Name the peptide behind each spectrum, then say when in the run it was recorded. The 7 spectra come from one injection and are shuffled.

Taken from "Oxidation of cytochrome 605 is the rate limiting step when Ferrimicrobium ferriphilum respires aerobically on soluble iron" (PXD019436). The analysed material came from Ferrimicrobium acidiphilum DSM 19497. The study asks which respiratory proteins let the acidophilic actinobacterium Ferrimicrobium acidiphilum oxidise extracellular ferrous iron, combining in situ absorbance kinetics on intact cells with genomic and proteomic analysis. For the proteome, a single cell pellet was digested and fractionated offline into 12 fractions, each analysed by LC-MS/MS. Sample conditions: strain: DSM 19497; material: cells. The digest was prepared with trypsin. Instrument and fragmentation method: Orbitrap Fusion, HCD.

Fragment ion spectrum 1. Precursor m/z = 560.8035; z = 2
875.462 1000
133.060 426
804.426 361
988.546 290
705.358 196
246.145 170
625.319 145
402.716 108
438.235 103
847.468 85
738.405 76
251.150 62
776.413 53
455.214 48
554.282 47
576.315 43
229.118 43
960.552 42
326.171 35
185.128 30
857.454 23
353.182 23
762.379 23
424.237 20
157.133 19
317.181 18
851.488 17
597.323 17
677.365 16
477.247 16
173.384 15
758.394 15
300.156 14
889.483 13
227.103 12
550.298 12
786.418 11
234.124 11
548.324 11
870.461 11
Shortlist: {"LHPEVEVAIN": "99%"}
Peaks accounted for: y1 133.060 | y2 246.145 | y3 317.181 | y8 870.461 | b2 251.150 | b4 477.247 | b5 576.315 | b6 705.358 | b6^2+ 353.182 | b7 804.426 | b7^2+ 402.716 | b8 875.462 | b8^2+ 438.235 | b9 988.546 | y2-NH3 229.118 | y3-NH3 300.156 | b7-H2O 786.418 | b8-H2O 857.454 | a6 677.365 | a8 847.468 | a9 960.552 | int. AI-CO 157.133 | int. AI 185.128 | int. PE 227.103 | int. PEV 326.171 | int. PEVE 455.214 | int. PEVEV 554.282 | int. PEVEVA 625.319
Elution time: 28.5 minutes

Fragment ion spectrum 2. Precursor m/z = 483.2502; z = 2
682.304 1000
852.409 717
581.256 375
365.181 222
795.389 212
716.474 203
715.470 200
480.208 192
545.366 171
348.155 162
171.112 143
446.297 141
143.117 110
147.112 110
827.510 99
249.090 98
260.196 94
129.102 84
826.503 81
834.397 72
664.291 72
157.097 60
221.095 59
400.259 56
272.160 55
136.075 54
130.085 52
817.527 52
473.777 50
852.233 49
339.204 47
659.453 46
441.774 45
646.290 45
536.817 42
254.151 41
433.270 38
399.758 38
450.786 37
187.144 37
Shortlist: {"LGITTDW[+31.9898]K": "90%"}
Peaks accounted for: y1 147.112 | y2 365.181 | y3 480.208 | y4 581.256 | y5 682.304 | y6 795.389 | y7 852.409 | b2 171.112 | y1-H2O 129.102 | y1-NH3 130.085 | y2-NH3 348.155 | y5-H2O 664.291 | y7-H2O 834.397 | a2 143.117 | int. GIT-H2O 254.151 | int. GIT 272.160
Elution time: 28.0 minutes

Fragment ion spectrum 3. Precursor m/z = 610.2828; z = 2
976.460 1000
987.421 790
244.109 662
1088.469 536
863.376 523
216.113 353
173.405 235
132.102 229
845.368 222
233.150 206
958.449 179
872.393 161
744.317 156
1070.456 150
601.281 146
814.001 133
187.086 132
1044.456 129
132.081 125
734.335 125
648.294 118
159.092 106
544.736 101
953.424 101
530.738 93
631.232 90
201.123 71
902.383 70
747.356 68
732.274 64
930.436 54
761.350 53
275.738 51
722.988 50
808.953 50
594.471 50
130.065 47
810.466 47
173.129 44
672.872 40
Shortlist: {"GWLERDDDTL": "99%"}
Peaks accounted for: y1 132.102 | y2 233.150 | y6 734.335 | y7 863.376 | y8 976.460 | b2 244.109 | b7 872.393 | b8 987.421 | b9 1088.469 | b9^2+ 544.736 | y7-H2O 845.368 | y8-H2O 958.449 | b9-H2O 1070.456 | a2 216.113 | precursor-H2O^2+ 601.281 | imm(W) 159.092
Elution time: 34.3 minutes

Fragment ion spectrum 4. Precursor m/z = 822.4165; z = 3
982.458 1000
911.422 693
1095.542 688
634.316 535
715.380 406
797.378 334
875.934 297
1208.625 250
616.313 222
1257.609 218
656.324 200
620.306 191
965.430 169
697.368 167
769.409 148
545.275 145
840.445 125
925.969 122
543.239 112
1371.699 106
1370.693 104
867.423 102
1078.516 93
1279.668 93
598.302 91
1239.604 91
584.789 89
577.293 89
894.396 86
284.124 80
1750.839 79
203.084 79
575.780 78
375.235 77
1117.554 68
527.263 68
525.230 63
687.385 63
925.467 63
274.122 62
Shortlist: {"AMATGLAVPADSTAIIANYGSDSIR": "99%"}
Peaks accounted for: y3 375.235 | y5 577.293 | y6 634.316 | y7 797.378 | y8 911.422 | y9 982.458 | y10 1095.542 | y11 1208.625 | y12 1279.668 | y17^2+ 875.934 | y18^2+ 925.467 | b2 203.084 | b3 274.122 | b6 545.275 | b7 616.313 | b8 715.380 | b14 1257.609 | b15 1370.693 | y8-NH3 894.396 | y9-NH3 965.430 | y10-NH3 1078.516 | y17-NH3^2+ 867.423 | b6-H2O 527.263 | b7-H2O 598.302 | b8-H2O 697.368 | b14-H2O 1239.604 | a8 687.385 | int. PAD 284.124 | int. PADSTA 543.239 | y18^2+ 13C 925.969 | b15 13C 1371.699
Elution time: 38.2 minutes

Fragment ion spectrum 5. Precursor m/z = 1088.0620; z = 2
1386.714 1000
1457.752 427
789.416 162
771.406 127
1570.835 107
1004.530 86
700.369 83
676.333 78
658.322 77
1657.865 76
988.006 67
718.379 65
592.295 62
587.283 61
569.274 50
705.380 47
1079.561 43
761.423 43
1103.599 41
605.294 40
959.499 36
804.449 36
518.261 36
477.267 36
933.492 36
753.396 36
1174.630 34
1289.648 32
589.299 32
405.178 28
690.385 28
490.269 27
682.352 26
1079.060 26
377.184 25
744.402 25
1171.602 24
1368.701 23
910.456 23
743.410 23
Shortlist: {"LSGPYSLAPN[+0.9840]AVAEVIDTQTK": "99%"}
Peaks accounted for: y4 477.267 | y5 592.295 | y6 705.380 | y7 804.449 | y8 933.492 | y9 1004.530 | y10 1103.599 | y11 1174.630 | y13 1386.714 | y14 1457.752 | y15 1570.835 | y16 1657.865 | y18^2+ 959.499 | y19^2+ 988.006 | b5 518.261 | b6 605.294 | b7 718.379 | b8 789.416 | b12 1171.602 | y13-H2O 1368.701 | b6-H2O 587.283 | b7-H2O 700.369 | b8-H2O 771.406 | a5 490.269 | a7 690.385 | a8 761.423 | precursor-H2O^2+ 1079.060 | precursor-NH3^2+ 1079.561 | int. SGPY 405.178
Elution time: 41.1 minutes

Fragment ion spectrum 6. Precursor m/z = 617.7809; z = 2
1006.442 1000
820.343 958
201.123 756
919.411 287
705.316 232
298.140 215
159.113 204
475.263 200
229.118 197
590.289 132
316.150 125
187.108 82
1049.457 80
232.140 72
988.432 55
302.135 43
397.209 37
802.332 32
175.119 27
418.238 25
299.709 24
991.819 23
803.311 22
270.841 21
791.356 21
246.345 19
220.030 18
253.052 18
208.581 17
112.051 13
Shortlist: {"DISVDDDGSVGR": "99%"}
Peaks accounted for: y1 175.119 | y2 232.140 | y4 418.238 | y5 475.263 | y6 590.289 | y7 705.316 | y8 820.343 | y9 919.411 | y10 1006.442 | b2 229.118 | b3 316.150 | y8-H2O 802.332 | y8-NH3 803.311 | y10-H2O 988.432 | b3-H2O 298.140 | b4-H2O 397.209 | a2 201.123 | int. SV-CO 159.113 | int. SV 187.108 | int. SVD 302.135
Elution time: 23.2 minutes

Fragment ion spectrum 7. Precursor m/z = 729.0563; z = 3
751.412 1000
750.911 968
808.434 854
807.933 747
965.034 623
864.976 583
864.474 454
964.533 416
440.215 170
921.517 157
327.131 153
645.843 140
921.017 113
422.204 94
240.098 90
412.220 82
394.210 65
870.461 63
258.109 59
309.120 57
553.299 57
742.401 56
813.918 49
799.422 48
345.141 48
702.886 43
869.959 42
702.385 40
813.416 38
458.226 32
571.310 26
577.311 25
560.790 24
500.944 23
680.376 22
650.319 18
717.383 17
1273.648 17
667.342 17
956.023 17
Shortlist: {"EQSLLNPIGINC[+57.0215]IRPFGTR": "99%"}
Peaks accounted for: y5 577.311 | y9^2+ 560.790 | y11^2+ 645.843 | y12^2+ 702.385 | y13^2+ 750.911 | y14^2+ 807.933 | y15^2+ 864.474 | y16^2+ 921.017 | y17^2+ 964.533 | b2 258.109 | b3 345.141 | b4 458.226 | b5 571.310 | y11-NH3 1273.648 | y13-NH3^2+ 742.401 | y14-NH3^2+ 799.422 | y17-NH3^2+ 956.023 | b2-H2O 240.098 | b3-H2O 327.131 | b4-H2O 440.215 | b5-H2O 553.299 | b6-H2O 667.342 | y12^2+ 13C 702.886 | y13^2+ 13C 751.412 | y14^2+ 13C 808.434 | y15^2+ 13C 864.976 | y16^2+ 13C 921.517 | y17^2+ 13C 965.034
Elution time: 40.5 minutes